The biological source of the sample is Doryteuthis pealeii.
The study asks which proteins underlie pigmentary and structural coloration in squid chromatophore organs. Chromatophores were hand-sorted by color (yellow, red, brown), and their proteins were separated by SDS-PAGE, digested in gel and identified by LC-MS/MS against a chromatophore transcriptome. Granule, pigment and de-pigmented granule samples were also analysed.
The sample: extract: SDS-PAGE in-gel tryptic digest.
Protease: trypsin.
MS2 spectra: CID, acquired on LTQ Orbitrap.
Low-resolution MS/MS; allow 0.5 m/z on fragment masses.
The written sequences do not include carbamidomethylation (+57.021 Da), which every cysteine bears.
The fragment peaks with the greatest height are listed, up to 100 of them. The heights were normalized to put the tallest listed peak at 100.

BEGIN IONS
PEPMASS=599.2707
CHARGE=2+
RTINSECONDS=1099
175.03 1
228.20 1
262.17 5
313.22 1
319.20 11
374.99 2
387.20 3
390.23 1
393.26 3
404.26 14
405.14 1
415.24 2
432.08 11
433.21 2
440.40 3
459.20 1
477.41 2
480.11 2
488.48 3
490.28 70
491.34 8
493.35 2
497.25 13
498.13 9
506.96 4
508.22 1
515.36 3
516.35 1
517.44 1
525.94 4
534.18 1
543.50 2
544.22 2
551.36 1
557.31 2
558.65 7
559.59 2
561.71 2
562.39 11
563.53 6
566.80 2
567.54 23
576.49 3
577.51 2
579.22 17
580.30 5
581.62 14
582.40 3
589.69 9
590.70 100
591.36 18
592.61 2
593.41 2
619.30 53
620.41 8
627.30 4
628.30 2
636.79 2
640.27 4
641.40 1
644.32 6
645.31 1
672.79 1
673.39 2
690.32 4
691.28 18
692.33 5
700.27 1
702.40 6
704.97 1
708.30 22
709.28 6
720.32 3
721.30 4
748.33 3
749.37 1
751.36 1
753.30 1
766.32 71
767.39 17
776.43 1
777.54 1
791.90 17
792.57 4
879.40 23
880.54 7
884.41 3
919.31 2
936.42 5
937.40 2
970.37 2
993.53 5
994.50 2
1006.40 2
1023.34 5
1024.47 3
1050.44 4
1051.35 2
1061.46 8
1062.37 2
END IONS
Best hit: FGNLM(+15.99)EPMSR
Match confidence: secure, 99%
Molecular formula: C50H80N14O16S2
Theoretical neutral mass: 1196.5318 Da
Mass error: -4.1 ppm
Matched intensity: 68%
Bond coverage: 9 of 9
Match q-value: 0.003
Fragment ions:
262.17 → y2
319.20 → b3
393.26 → y3
404.26 → a4
432.08 → b4
433.21 → b4 M+1
490.28 → y4
491.34 → y4 M+1
497.25 → y8²⁺
579.22 → b5
580.30 → b5 M+1
590.70 → parent-H2O²⁺
619.30 → y5
620.41 → y5 M+1
690.32 → b6-H2O
691.28 → b6-NH3
692.33 → b6-NH3 M+1
708.30 → b6
709.28 → b6 M+1
748.33 → y6-H2O
766.32 → y6
767.39 → y6 M+1
879.40 → y7
880.54 → y7 M+1
919.31 → b8-NH3
936.42 → b8
937.40 → b8 M+1
993.53 → y8
994.50 → y8 M+1
1006.40 → b9-NH3
1023.34 → b9
1024.47 → b9 M+1
1050.44 → y9
1051.35 → y9 M+1